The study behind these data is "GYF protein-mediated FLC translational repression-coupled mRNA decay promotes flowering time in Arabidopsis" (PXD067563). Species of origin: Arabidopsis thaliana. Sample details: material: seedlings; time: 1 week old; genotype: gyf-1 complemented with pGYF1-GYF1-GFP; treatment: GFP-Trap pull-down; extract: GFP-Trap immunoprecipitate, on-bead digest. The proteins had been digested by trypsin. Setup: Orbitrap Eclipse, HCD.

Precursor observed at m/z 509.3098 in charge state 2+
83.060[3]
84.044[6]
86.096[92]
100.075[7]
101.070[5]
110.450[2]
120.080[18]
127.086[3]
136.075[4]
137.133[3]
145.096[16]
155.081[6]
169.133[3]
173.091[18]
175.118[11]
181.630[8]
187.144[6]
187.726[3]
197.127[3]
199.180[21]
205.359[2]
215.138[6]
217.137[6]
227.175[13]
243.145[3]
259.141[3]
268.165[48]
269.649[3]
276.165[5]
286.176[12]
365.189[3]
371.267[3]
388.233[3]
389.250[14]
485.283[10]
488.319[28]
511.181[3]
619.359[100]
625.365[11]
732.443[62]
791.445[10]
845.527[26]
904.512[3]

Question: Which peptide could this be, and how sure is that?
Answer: ATLIMVLTR (confidence 99%)

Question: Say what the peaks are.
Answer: 619.359 y5+ | 86.096 Imm-L/I | 732.443 y6+ | 268.165 b3-H2O+ | 488.319 y4+ | 845.527 y7+ | 199.180 internal LI-CO | 173.091 b2+ | 145.096 a2+ | 389.250 y3+ | 227.175 internal LI | 286.176 b3+ | 175.118 y1+ | 215.138 internal TL | 187.144 internal TL-CO | 155.081 b2-H2O+ | 276.165 y2+ | 259.141 y2-NH3+ | 197.127 internal TL-H2O